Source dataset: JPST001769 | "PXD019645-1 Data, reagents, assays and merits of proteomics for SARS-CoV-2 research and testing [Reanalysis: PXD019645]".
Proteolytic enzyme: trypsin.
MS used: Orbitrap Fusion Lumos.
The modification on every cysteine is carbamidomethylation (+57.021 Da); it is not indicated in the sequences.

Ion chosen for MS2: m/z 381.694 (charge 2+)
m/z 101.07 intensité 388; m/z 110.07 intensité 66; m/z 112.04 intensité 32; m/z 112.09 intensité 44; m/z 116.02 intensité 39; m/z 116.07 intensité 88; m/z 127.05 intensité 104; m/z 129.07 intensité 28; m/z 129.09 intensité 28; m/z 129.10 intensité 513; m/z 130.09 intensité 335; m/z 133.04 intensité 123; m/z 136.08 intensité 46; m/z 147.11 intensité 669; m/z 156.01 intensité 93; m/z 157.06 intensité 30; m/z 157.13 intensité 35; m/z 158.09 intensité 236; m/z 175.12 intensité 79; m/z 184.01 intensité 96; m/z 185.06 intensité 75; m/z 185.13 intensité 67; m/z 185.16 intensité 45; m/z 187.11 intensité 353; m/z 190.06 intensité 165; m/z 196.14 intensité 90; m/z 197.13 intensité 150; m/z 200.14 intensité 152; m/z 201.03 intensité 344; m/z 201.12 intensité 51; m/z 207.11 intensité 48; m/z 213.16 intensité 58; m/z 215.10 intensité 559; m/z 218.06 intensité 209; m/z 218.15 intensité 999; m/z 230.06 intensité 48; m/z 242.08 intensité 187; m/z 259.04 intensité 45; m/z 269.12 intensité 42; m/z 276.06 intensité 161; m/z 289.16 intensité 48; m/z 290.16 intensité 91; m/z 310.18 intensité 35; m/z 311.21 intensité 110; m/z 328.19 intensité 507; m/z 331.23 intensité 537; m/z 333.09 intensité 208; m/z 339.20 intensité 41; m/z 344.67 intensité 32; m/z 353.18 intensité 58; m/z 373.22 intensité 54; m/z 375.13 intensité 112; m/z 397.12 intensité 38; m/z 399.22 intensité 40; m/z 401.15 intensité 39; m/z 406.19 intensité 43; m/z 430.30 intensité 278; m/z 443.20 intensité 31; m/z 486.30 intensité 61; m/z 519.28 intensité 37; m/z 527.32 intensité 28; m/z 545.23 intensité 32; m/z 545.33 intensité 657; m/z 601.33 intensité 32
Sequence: GCDVLAK
P(correct): 99%
Next best: none close
Modifications: only the fixed ones; Bonds covered: 6 of 6; Observed mass: 761.373 Da
Fragment annotation: y2 218.15; y1 147.11; y5 545.33; int. DV 215.10; y3 331.23; y1-H2O 129.10; int. DVL 328.19; int. DV-CO 187.11; y1-NH3 130.09; y4 430.30; b2 218.06; b3 333.09; a2 190.06; int. CD 276.06; y2-H2O 200.14; imm C(cam) 133.04; int. CDV 375.13; int. LA 185.13; int. VL 213.16; y6++ 353.18; y2-NH3 201.12; int. VL-CO 185.16; int. DVLA 399.22; int. LA-CO 157.13; b5 545.23; y6-NH3++ 344.67; y5-H2O 527.32